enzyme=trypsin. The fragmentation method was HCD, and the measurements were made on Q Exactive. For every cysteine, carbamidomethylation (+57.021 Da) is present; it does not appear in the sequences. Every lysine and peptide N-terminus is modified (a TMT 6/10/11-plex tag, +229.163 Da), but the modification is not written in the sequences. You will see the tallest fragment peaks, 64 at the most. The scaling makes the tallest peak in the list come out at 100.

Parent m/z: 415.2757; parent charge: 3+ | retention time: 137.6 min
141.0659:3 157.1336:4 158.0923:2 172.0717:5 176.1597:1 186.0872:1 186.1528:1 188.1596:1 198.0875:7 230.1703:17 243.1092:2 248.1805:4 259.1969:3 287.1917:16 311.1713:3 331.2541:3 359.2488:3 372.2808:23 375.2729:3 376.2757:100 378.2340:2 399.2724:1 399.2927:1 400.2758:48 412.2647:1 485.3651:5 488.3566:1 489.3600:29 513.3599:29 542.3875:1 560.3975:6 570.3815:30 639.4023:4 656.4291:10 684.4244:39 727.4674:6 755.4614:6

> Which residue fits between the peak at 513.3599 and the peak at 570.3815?
The gap is 57.0216, which matches glycine (G), residue mass 57.0215.

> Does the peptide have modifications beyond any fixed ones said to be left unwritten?
No modifications to list.

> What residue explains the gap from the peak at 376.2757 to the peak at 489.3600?
The separation is 113.0843, consistent with leucine or isoleucine (L/I) at residue mass 113.0841.

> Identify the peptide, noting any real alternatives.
{"GILGNAIK": "almost certain"}

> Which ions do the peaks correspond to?
376.2757 is y1, 400.2758 is b2, 684.4244 is b5, 570.3815 is b4, 489.3600 is y2, 513.3599 is b3, 372.2808 is a2, 230.1703 is whole tag, 287.1917 is b1, 656.4291 is y4-18, 755.4614 is b6, 560.3975 is y3, 727.4674 is a6, 172.0717 is GN internal, 485.3651 is a3, 259.1969 is a1, 359.2488 is y1-17, 243.1092 is GNA internal, 158.0923 is NA-28 internal, 186.0872 is NA internal, 542.3875 is y3-18